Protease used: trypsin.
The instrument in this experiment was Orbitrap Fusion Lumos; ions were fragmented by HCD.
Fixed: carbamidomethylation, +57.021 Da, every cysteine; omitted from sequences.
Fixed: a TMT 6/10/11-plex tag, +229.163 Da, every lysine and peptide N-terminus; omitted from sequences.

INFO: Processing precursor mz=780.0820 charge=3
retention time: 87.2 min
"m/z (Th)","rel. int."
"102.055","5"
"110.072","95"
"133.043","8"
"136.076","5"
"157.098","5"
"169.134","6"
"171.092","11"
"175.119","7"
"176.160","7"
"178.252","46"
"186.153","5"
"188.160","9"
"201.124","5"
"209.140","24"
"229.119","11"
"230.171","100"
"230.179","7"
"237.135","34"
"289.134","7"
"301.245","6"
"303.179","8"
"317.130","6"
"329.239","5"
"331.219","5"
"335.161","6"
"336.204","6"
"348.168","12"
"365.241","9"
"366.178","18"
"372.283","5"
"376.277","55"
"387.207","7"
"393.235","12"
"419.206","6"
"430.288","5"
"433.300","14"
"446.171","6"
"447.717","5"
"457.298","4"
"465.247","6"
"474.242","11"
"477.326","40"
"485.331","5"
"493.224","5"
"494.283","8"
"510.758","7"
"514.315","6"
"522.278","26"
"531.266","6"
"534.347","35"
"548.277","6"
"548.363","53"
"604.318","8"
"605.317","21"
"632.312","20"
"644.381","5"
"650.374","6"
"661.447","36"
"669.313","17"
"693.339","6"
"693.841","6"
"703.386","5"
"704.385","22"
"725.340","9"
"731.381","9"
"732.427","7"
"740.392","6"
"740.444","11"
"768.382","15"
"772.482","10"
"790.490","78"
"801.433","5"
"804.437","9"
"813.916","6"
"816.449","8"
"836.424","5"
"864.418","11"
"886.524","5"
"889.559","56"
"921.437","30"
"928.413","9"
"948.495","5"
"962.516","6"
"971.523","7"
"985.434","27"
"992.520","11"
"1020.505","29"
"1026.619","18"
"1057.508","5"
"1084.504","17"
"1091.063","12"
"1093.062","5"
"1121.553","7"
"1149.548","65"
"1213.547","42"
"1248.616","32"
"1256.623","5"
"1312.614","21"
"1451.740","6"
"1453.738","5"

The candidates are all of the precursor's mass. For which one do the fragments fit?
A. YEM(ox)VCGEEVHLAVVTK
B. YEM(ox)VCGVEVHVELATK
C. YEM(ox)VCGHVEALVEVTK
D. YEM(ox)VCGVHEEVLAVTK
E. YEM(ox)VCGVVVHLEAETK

YEM(ox)VCGVEVHVELATK, listed as B.

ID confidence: confident, 99%
Fragment ions: 376.277 y1; 477.326 y2; 548.363 y3; 661.447 y4; 790.490 y5; 889.559 y6; 1026.619 y7; 393.235 b1; 522.278 b2; 669.313 b3; 768.382 b4; 928.413 b5; 985.434 b6; 1084.504 b7; 1213.547 b8; 1312.614 b9; 725.340 b10++; 772.482 y5-H2O; 605.317 b3-CH4SO; 704.385 b4-CH4SO; 864.418 b5-CH4SO; 921.437 b6-CH4SO; 1020.505 b7-CH4SO; 1149.548 b8-CH4SO; 1248.616 b9-CH4SO; 365.241 a1; 494.283 a2; 740.392 a4; 157.098 internal GV; 201.124 internal VE-CO; 209.140 internal VH-CO; 229.119 internal VE; 237.135 internal VH; 317.130 internal VCG; 336.204 internal VHV; 348.168 internal EVH-H2O; 366.178 internal EVH; 446.171 internal CGVE; 465.247 internal VEVH; 102.055 immonium E; 110.072 immonium H; 133.043 immonium C(cam); 136.076 immonium Y; 230.171 tag ion